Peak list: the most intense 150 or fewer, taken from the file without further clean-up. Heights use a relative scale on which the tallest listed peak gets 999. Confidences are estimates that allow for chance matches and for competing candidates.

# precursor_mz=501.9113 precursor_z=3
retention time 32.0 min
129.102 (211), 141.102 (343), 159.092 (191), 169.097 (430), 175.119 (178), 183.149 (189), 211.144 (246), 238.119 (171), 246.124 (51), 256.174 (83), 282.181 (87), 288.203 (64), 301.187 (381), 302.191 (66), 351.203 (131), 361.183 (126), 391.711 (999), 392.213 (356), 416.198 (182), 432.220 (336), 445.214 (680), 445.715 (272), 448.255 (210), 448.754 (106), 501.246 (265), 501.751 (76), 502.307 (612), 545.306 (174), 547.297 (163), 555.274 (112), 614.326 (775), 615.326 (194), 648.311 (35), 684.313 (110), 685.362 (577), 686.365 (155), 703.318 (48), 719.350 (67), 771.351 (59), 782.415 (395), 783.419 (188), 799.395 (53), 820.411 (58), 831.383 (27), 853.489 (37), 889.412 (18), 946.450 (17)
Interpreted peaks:
- y2, 256.174
- y4, 547.297
- y6, 820.411
- b5, 555.274
- b6, 684.313
- b7, 771.351
- b3-H2O++, 169.097
- W immonium, 159.092
Call: SR(+10)TEAESWYQTK(+8)
Posterior probability: 0.70
Other contenders: none
Precursor neutral mass: 1502.712 Da

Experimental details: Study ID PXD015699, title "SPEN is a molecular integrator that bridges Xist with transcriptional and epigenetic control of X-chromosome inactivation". Organism(s): Mus musculus. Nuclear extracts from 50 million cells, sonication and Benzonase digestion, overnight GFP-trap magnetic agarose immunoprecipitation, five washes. Sample details: material: nuclear extract; extract: GFP-trap immunoprecipitate. enzyme=trypsin. Measured on Q Exactive HF-X (HCD).